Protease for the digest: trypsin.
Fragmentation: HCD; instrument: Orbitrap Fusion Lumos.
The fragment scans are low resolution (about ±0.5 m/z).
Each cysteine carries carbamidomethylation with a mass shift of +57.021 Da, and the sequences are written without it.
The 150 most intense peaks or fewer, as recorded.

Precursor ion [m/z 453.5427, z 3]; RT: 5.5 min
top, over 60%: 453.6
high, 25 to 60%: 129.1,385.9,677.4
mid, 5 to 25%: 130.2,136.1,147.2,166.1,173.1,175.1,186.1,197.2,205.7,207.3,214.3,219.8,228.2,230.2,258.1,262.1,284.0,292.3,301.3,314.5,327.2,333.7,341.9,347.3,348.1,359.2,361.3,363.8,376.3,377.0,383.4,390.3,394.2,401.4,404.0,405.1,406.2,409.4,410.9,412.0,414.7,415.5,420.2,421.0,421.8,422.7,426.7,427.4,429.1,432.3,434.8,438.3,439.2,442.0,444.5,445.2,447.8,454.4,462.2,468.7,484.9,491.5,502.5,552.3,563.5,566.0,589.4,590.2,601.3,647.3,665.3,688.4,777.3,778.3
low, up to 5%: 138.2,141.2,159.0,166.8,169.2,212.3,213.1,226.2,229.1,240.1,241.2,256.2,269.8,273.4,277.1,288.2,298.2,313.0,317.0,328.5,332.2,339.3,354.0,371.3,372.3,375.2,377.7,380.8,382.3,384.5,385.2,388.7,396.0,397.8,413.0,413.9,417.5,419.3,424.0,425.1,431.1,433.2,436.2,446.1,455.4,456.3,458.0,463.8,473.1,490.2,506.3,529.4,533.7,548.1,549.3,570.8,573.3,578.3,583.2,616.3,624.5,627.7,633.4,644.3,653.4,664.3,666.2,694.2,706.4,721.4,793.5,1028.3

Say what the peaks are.
147.2 (y1 +K), 552.3 (y4 +EM[+15.9949]E), 665.3 (y5 +I), 301.3 (b2 +HY), 438.3 (b3 +H), 348.1 (b5++ +QQ), 468.7 (b7++ +IE), 129.1 (y1-H2O), 420.2 (b3-H2O), 447.8 (parent-H2O+++), 136.1 (imm. Y), 666.2 (y5 13C)

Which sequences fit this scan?
HYHQQIEM[+15.9949]EK
Estimated confidence: 98%